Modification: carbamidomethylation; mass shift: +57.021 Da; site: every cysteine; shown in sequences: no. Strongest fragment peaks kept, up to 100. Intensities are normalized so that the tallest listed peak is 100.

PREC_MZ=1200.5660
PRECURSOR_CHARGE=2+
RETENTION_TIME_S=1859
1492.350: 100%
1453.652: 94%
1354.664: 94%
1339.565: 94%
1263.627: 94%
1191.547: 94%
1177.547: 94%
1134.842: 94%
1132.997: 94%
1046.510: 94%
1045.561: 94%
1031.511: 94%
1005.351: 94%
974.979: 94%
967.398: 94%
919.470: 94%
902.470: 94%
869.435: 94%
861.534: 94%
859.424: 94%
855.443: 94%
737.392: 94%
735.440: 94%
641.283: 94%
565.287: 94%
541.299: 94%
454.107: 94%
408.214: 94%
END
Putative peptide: ADLVASGDAFVYCEPEGMIISR (0.60); alternatively anything else (0.40)
Observed mass: 2399.117 Da
Peak annotations: 902.47: y8 | 1031.51: y9 +E | 1191.55: y10 +C | 1453.65: y12 +VY | 1046.51: b11

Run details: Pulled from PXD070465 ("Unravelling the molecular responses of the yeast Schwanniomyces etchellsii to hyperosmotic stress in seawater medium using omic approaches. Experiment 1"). Sample conditions: organism: Schwanniomyces etchellsii; strain: CECT 11406; material: yeast cells. Cleaved with trypsin. Instrument used: TripleTOF 6600+.